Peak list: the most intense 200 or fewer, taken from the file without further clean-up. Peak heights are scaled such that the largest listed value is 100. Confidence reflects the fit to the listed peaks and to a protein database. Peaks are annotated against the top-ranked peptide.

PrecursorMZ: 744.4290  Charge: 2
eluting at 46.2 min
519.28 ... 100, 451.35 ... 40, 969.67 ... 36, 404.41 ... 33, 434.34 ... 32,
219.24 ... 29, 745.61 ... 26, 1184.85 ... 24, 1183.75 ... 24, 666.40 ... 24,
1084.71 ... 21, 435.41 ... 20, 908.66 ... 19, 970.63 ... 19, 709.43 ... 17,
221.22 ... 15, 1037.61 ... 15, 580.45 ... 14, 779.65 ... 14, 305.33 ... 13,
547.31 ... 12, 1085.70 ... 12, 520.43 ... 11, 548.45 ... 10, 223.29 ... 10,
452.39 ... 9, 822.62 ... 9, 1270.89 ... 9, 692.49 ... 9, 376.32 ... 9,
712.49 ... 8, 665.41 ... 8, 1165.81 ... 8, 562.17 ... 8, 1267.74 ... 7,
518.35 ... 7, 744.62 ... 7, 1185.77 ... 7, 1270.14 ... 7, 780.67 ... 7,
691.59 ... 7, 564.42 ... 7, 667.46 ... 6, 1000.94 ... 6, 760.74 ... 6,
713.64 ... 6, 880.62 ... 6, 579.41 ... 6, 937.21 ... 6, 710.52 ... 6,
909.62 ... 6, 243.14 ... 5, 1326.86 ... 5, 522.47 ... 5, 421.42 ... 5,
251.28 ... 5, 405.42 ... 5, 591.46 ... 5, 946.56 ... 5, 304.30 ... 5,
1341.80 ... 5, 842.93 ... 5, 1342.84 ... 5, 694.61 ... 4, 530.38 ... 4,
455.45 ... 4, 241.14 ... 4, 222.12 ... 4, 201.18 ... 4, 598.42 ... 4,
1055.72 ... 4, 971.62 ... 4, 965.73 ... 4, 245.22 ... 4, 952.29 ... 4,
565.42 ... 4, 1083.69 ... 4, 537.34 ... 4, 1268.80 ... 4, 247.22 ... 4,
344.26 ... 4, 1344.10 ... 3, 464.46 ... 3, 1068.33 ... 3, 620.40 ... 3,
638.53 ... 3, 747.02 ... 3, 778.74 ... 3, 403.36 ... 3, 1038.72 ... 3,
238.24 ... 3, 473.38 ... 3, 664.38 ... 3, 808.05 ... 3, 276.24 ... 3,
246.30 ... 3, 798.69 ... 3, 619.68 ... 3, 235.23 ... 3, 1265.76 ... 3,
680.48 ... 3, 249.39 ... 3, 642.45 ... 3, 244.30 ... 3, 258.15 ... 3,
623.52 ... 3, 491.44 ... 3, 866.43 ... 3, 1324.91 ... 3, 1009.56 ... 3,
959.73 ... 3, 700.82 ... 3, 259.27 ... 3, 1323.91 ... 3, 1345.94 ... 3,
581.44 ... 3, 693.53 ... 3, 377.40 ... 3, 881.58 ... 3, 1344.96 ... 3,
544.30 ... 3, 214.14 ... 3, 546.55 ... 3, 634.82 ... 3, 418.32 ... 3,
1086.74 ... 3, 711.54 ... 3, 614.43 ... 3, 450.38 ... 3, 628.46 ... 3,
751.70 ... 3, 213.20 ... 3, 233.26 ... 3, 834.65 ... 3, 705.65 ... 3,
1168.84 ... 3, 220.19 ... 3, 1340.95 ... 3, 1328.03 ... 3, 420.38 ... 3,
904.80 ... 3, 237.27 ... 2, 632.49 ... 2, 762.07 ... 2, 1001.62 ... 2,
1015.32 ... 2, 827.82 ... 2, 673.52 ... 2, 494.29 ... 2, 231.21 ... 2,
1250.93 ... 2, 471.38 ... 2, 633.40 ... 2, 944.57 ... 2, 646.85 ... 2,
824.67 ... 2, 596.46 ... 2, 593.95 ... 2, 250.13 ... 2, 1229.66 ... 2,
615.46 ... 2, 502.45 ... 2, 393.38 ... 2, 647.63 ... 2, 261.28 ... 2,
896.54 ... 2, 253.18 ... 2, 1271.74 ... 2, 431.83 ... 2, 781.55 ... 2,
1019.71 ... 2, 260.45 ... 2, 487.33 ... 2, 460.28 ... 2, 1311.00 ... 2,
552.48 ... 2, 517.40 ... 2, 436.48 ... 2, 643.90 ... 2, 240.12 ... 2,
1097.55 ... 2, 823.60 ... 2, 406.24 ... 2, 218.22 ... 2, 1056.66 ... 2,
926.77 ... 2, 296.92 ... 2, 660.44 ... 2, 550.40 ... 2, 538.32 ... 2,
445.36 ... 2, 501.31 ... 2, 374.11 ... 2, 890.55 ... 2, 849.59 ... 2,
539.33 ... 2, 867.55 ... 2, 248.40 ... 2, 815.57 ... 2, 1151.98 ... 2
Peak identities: y1 +K(+304.21) at 451.35 | y2 +E at 580.45 | y3 +E at 709.43 | y4 +I at 822.62 | y5 +F at 969.67 | y6 +D at 1084.71 | b1 +(+304.21)-V at 404.41 | b2 +D at 519.28 | b3 +F at 666.40 | b4 +I at 779.65 | b5 +E at 908.66 | b6 +E at 1037.61 | y1-17 at 434.34 | y3-17 at 692.49 | a1 at 376.32 | a2 at 491.44 | a3 at 638.53 | b1 isotope at 405.42 | y1 isotope at 452.39 | b2 isotope at 520.43 | y2 isotope at 581.44 | b3 isotope at 667.46 | y3-17 isotope at 693.53 | y3 isotope at 710.52 | b4 isotope at 780.67 | y4 isotope at 823.60 | b5 isotope at 909.62 | y5 isotope at 970.63 | b6 isotope at 1038.72 | y6 isotope at 1085.70
Ranking:
* (+304.21)-VDFIEEK(+304.21), almost certain, 99%
Modifications: an iTRAQ 8-plex tag on the N-terminus and an iTRAQ 8-plex tag on K7
Formula: C54[13C]14H110N14[15N]2O20
Calculated mass: 1486.8493 Da
Intensity explained: 41%
Precursor neutral mass: 1486.843 Da
Order taken from the database: none

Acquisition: The sample was taken from Rattus rattus. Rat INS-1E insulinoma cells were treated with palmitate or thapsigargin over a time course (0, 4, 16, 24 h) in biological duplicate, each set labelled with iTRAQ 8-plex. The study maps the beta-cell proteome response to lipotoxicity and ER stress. Sample conditions: material: INS-1E insulinoma cells; strain: INS-1E. Digest: trypsin. Measured on LTQ Orbitrap Velos (CID). MS2 resolution: low (0.5 m/z tolerance).